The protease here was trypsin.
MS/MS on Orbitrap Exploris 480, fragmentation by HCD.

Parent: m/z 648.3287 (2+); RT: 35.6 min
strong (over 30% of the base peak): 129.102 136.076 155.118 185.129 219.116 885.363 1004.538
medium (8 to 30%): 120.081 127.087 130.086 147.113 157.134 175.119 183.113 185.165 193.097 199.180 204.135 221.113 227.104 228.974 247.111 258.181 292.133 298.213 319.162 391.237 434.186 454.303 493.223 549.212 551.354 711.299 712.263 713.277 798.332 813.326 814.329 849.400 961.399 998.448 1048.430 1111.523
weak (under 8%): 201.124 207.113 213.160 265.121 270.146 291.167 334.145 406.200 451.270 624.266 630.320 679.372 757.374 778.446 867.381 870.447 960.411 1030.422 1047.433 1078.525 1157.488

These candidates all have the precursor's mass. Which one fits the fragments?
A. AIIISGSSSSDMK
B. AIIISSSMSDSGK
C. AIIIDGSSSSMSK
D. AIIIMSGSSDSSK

Choice B, AIIISSSMSDSGK.

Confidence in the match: 99%
Fragment matches:
y1-H2O: 129.102
y1-NH3: 130.086
y1: 147.113
a2: 157.134
b2: 185.129
y2: 204.135
y3: 291.167
b3: 298.213
y5: 493.223
y6: 624.266
y7: 711.299
y8: 798.332
y9: 885.363
y10: 998.448
y11: 1111.523